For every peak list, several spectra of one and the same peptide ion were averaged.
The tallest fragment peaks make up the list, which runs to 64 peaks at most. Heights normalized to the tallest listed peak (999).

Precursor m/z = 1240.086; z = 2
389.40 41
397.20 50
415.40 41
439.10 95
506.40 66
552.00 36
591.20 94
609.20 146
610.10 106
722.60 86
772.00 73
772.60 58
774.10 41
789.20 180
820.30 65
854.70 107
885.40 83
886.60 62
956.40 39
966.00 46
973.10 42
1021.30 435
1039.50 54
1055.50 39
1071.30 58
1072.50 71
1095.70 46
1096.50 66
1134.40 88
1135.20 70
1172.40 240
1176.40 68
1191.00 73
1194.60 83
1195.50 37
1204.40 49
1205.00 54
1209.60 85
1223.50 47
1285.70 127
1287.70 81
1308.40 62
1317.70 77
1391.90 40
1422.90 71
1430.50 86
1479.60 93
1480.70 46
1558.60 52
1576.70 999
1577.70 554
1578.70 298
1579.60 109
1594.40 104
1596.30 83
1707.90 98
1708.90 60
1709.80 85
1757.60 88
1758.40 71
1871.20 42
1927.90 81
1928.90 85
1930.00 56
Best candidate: Q[Gln->pyro-Glu]TPEIGYMPGHLTWYFGEELK [99%]
Modifications: cyclisation to pyroglutamate on Q1 | Elemental formula: C117H163N25O33S | Monoisotopic mass: 2478.1566 Da | Order taken from the database: Q1-T2, P3-E4, G10-H11, F16-E18, E19-K21
Explained peaks: y(3) (389.40), y(7) (885.40), y(8) (1071.30), y(9) (1172.40), y(10) (1285.70), y(12) (1479.60), y(13) (1576.70), y(14) (1707.90), y(14)++ (854.70), y(16) (1927.90), y(17)++ (1021.30), y(19)++ (1134.40), b(4) (439.10), b(5) (552.00), b(6) (609.20), b(11) (1194.60), b(15) (1757.60), y(13)-H2O (1558.60), b(6)-H2O (591.20), b(10)-H2O (1039.50), b(11)-H2O (1176.40), b(11) isotope (1195.50), y(12) isotope (1480.70), y(13) isotope (1577.70), y(14) isotope (1708.90), b(15) isotope (1758.40), y(16) isotope (1928.90)

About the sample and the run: Biological source: Escherichia coli. For these spectra the fragmentation method was CID. Low-resolution MS/MS; allow 0.5 m/z on fragment masses.